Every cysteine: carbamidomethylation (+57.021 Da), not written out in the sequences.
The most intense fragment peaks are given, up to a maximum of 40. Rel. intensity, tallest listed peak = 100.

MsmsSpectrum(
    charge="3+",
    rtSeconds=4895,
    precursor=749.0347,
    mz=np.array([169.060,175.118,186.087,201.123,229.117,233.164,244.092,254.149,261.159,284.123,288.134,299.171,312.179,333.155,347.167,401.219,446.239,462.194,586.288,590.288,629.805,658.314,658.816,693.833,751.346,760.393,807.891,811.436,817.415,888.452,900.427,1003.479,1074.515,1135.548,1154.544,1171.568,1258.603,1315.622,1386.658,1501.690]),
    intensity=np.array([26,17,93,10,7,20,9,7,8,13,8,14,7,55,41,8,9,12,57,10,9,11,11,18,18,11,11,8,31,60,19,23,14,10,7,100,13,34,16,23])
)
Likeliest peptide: GQFIGQIDAGSPADAGGLKDGDR
Posterior probability: 0.99
Precursor mass error: +2.3 ppm
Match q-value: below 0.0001
Taxon: Mytilus edulis
Fragment ions:
169.060 b2-NH3+
175.118 y1+
186.087 b2+
201.123 int. ID-CO
229.117 int. ID
233.164 int. FI-CO
244.092 int. DAG
261.159 int. FI
284.123 int. PAD
299.171 int. IGQ
333.155 b3+
347.167 y3+
446.239 b4+
462.194 y4+
586.288 y12++
590.288 y5+
629.805 y13++
658.314 y14++
658.816 y14++ iso1
693.833 y15++
751.346 y16++
760.393 y7+
807.891 y17++
817.415 y8+
888.452 y9+
900.427 y19++
1003.479 y10+
1074.515 b11+
1154.544 b12-NH3+
1171.568 b12+
1258.603 y13+
1315.622 y14+
1386.658 y15+
1501.690 y16+

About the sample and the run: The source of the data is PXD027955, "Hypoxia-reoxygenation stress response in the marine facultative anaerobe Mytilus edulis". Derived from Mytilus edulis. The sample: material: digestive gland mitochondria; extract: phosphoprotein enrichment; treatment: hypoxia-reoxygenation (10 min anoxia, 15 min reoxygenation). Digestion protease: trypsin. The spectra were recorded on Q Exactive.